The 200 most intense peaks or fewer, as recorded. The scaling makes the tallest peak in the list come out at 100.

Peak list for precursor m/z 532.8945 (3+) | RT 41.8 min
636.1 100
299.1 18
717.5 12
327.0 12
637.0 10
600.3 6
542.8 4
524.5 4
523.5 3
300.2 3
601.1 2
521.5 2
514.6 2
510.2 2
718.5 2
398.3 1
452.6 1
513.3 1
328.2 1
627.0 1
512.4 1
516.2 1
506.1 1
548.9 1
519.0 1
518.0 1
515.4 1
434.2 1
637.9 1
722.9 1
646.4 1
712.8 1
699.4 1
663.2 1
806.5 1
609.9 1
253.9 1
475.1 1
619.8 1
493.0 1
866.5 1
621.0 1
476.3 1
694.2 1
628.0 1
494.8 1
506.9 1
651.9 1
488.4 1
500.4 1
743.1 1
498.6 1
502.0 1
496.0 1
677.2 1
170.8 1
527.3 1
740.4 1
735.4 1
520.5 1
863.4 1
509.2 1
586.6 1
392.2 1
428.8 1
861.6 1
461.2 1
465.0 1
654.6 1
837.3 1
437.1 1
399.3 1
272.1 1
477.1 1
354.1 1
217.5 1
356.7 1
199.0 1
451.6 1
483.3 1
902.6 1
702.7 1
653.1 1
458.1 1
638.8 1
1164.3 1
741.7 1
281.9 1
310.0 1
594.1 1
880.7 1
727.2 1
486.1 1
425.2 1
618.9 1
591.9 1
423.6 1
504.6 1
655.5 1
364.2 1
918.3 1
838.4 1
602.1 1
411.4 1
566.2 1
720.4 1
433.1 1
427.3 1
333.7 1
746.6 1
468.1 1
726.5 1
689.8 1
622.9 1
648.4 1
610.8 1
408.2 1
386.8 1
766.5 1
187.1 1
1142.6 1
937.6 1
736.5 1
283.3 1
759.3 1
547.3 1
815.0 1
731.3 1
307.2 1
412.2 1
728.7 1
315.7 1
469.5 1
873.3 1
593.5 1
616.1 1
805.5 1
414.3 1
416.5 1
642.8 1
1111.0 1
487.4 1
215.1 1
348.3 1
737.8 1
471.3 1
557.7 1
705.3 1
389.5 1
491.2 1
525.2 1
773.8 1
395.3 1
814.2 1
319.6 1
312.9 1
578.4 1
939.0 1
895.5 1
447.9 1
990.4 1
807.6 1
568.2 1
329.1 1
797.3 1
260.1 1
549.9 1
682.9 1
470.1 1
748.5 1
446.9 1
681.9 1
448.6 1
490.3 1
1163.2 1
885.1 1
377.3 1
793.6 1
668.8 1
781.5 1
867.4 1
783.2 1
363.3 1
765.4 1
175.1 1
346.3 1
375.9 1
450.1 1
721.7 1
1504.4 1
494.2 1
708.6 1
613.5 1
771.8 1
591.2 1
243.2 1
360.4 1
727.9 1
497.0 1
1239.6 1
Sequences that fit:
- YYADGEDAYDMRK, probability 90%
Modified residues: none | Molecular formula: C69H97N17O25S | Share of listed intensity explained: 62% | Cleavages seen: 5 of 12 | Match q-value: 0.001
Ion assignments:
a2: 299.1
b2: 327.0
b9(2+): 524.5
y9(2+): 542.8
y10(2+): 600.3
y11(2+): 636.1
y12(2+): 717.5

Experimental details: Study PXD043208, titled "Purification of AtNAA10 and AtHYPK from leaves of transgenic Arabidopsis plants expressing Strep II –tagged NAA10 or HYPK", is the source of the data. Sample organism: Arabidopsis thaliana. Recorded for this sample: material: leaf; time: 6 weeks after germination; medium: soil, short-day; extract: Strep-Tactin XT affinity pull-down eluate. Cleaved with trypsin. MS2 spectra: CID, acquired on Q Exactive HF. Fragment tolerance: 0.5 m/z.